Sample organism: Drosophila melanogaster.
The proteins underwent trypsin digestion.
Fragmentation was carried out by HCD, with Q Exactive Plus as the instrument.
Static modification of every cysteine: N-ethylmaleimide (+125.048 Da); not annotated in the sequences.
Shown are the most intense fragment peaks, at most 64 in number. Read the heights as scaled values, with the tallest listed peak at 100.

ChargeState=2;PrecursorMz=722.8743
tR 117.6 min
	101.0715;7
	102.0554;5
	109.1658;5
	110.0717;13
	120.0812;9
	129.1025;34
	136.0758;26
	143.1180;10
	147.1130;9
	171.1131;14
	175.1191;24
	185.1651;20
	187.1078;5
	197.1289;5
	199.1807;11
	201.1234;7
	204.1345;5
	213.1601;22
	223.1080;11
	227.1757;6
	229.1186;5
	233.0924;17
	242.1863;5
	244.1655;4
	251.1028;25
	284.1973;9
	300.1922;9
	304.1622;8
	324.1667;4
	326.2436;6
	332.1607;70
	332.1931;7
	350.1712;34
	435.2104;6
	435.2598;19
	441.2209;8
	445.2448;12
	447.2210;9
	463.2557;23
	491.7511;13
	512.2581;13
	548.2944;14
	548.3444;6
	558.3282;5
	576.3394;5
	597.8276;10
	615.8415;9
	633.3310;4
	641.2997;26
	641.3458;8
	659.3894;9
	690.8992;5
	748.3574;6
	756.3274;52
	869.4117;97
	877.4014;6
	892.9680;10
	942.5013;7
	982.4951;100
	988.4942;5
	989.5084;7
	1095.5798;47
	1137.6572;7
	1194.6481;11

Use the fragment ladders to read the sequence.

For the precursor at m/z 722.8743 in charge state 2+, the neutral mass is 1443.734 Da.

y series (read from the C-terminus; start 19.018, water plus a proton):
y1 175.1191: +156.1013 = R
y2 304.1622: +129.0431 = E
y3 441.2209: +137.0587 = H
y4 512.2581: +71.0372 = A
y5 641.2997: +129.0416 = E
y6 756.3274: +115.0277 = D
y7 869.4117: +113.0843 = L/I
y8 982.4951: +113.0834 = L/I
y9 1095.5798: +113.0847 = L/I
y10 1194.6481: +99.0683 = V
From the final y ion to the full peptide (MH+): 250.09 = a gap consistent with S + Y

b ions in order from the N-terminus, measured from a proton (1.007):
b2 251.1028: +250.0955 = a gap consistent with S + Y
b3 350.1712: +99.0684 = V
b4 463.2557: +113.0845 = L/I
b5 576.3394: +113.0837 = L/I

These steps get as far as (250.0955 Da)VLLLDEAHER, leaving the gaps open. I and L are not distinguished.

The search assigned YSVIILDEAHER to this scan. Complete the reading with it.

250.0955 Da is YS, whose residues add up to 250.095.
Whole peptide: calculated 1443.736 Da, measured 1443.734.

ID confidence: 0.99
Annotated peaks: 102.0554 E immonium, 110.0717 H immonium, 136.0758 Y immonium, 175.1191 y1, 185.1651 int. VI-CO, 187.1078 int. SV, 199.1807 int. II-CO, 201.1234 int. LD-CO, 213.1601 int. VI, 223.1080 a2, 227.1757 int. II, 229.1186 int. LD, 233.0924 b2-H2O, 251.1028 b2, 300.1922 int. SVI, 304.1622 y2, 326.2436 int. VII, 332.1607 b3-H2O, 350.1712 b3, 435.2104 y7++, 435.2598 a4, 441.2209 y3, 445.2448 b4-H2O, 463.2557 b4, 491.7511 y8++, 512.2581 y4, 548.2944 y9++, 548.3444 a5, 558.3282 b5-H2O, 576.3394 b5, 597.8276 y10++, 641.2997 y5, 641.3458 y11++, 756.3274 y6, 869.4117 y7, 982.4951 y8, 1095.5798 y9, 1194.6481 y10